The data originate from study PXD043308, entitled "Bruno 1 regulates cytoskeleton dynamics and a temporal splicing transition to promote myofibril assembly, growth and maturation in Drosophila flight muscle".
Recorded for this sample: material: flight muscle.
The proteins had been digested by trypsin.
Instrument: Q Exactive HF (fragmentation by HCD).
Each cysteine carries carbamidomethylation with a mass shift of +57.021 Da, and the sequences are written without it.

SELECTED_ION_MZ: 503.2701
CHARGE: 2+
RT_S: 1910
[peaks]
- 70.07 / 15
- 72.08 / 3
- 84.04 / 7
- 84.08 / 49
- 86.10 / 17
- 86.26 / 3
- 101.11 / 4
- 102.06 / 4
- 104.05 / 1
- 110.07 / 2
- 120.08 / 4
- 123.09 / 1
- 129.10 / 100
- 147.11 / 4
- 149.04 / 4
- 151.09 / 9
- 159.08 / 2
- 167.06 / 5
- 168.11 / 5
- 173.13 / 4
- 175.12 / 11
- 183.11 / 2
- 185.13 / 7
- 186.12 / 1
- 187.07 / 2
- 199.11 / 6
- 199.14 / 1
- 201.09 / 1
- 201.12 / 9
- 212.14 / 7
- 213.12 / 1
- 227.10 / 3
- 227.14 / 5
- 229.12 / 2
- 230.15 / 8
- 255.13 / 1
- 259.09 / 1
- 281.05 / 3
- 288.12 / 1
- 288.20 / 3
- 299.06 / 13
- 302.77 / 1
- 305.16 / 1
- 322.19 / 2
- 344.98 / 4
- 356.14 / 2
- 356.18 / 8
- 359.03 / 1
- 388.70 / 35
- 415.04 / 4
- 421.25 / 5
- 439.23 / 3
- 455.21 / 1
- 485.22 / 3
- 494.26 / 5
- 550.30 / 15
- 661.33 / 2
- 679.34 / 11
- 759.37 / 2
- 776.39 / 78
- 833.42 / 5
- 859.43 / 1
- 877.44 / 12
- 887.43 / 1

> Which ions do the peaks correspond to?
m/z 70.07: imm. P
m/z 72.08: imm. V
m/z 84.04: imm. E-H2O
m/z 84.08: imm. K-NH3
m/z 101.11: a1
m/z 102.06: imm. E
m/z 120.08: imm. F
m/z 175.12: y1
m/z 199.11: internal TP
m/z 201.12: internal EV-CO
m/z 212.14: b2-H2O
m/z 213.12: b2-NH3
m/z 227.10: internal PE
m/z 229.12: internal EV
m/z 230.15: b2
m/z 259.09: internal EE
m/z 305.16: y2-NH3
m/z 322.19: y2
m/z 356.14: internal PEE
m/z 388.70: y6++
m/z 421.25: y3
m/z 439.23: y7++
m/z 455.21: internal PEEV
m/z 494.26: prec-H2O++
m/z 550.30: y4
m/z 661.33: y5-H2O
m/z 679.34: y5
m/z 759.37: y6-NH3
m/z 776.39: y6
m/z 859.43: y7-H2O
m/z 877.44: y7

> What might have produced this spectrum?
KTPEEVFR
Probability correct: 0.99

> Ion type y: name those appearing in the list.
y1, y2, y3, y4, y5, y6 and y7.